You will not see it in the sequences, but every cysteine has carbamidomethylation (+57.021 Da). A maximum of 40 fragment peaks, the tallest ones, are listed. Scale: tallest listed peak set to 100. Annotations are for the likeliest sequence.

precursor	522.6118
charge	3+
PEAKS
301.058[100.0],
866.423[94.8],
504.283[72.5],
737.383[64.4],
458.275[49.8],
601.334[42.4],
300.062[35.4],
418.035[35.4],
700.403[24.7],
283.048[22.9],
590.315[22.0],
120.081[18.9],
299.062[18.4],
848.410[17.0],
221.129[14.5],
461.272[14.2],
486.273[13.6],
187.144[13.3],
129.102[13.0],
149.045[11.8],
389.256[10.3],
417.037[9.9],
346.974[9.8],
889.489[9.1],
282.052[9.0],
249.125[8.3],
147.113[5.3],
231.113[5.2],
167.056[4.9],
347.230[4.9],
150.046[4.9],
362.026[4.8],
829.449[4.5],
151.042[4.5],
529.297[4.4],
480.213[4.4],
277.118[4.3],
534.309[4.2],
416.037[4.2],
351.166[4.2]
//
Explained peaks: 866.423 y7; 504.283 b4; 737.383 y6; 601.334 b5; 700.403 b6; 590.315 y5; 120.081 Imm-F; 848.410 y7-H2O; 461.272 y4; 486.273 b4-H2O; 129.102 y1-H2O; 389.256 b3; 249.125 internal EF-CO; 147.113 y1; 347.230 y3; 829.449 b7; 277.118 internal EF
Candidates, best first:
1. KFIDPVEFENSLK, 99%
PTMs: none
Bonds covered: 9 of 12
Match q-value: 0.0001
Species: Trichoplusia ni

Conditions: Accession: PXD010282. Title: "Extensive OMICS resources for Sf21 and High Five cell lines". Species in the dataset: Spodoptera frugiperda and Trichoplusia ni. The sample: strain: High Five; material: cells; extract: tryptic peptides, high pH reversed-phase prefractionated; method: MaxQuant Andromeda peak list, HCD FTMS. Digestion: trypsin. These are deconvoluted peaks, so an ion of higher charge, the precursor included, can appear at its 1+ m/z.